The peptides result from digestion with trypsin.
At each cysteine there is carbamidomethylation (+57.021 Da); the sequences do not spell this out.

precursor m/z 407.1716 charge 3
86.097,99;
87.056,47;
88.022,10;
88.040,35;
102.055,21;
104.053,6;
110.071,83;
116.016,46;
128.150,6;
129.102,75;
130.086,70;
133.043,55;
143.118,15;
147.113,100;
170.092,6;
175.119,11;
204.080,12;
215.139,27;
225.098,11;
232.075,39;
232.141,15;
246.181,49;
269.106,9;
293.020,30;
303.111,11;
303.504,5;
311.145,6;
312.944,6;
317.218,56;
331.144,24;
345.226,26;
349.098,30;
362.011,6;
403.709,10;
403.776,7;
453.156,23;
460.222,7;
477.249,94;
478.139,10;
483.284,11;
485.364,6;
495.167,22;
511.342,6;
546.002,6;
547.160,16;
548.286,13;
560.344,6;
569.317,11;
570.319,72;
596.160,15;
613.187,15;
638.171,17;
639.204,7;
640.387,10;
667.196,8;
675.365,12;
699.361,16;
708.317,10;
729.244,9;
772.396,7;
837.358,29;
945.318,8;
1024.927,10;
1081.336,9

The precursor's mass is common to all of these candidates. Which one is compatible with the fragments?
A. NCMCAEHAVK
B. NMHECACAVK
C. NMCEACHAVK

Choice B (NMHECACAVK). b and y ion matches: 3 for A, 7 for B and 3 for C.

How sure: 0.99
Assignments:
- 87.056: a1
- 102.055: E immonium
- 104.053: M immonium
- 110.071: H immonium
- 129.102: y1-H2O
- 130.086: y1-NH3
- 133.043: C(cam) immonium
- 147.113: y1
- 246.181: y2
- 303.111: internal ACA
- 317.218: y3
- 331.144: internal CAV
- 460.222: y4-NH3
- 477.249: y4
- 495.167: b4-NH3
- 548.286: y5
- 708.317: y6
- 837.358: y7